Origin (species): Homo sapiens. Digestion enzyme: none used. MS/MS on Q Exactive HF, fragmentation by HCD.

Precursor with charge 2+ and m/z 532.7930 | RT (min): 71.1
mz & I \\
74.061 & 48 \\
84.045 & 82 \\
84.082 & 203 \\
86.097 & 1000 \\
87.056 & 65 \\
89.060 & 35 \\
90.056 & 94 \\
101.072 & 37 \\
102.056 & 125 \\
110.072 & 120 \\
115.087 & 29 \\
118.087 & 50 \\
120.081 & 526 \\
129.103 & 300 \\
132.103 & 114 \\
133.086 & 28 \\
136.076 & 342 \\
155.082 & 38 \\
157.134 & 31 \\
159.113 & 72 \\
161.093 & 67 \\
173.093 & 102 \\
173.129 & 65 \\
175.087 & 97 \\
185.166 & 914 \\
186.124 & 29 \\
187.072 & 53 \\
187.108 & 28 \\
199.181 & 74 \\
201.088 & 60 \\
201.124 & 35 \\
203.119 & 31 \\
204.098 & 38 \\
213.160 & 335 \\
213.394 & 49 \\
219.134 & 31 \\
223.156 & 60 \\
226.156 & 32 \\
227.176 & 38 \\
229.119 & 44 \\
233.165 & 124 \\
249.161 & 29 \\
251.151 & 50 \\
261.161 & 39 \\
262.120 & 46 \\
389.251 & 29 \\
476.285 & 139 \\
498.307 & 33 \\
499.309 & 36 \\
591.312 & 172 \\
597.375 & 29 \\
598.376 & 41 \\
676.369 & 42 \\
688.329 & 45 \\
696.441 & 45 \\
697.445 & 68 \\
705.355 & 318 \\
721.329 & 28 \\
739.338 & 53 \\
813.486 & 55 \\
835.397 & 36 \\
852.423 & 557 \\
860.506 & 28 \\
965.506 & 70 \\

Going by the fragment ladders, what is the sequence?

The precursor at m/z 532.7930 with charge 2+ has a neutral mass of 1063.571 Da.

y ions, from the C-terminus, starting at water plus a proton (19.018):
y1 132.103: +113.085 = L/I
y3 389.251: +257.148 = possibly E + K, or R + T
y4 476.285: +87.034 = S
y5 591.312: +115.027 = D
y6 705.355: +114.043 = N
y7 852.423: +147.068 = F
y8 965.506: +113.083 = L/I
Last y ion to whole peptide (MH+): 99.07 = V

These steps get as far as VLFNDS[257.148]L, leaving the gaps open. Any L could be I.

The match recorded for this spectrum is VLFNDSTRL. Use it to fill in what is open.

257.148 = TR (calculated 257.149)
Calculated mass 1063.566 Da; observed 1063.571 Da.

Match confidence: 99%
Interpreted peaks: imm L/I = 86.10, a2 = 185.17, y7 = 852.42, imm F = 120.08, b2 = 213.16, y6 = 705.36, y5 = 591.31, y4 = 476.29, internal-LF-CO = 233.17, y1 = 132.10, y8 = 965.51, imm N = 87.06, imm T = 74.06, internal-FN = 262.12, y6-NH3 = 688.33, internal-LF = 261.16, y7-NH3 = 835.40, y3 = 389.25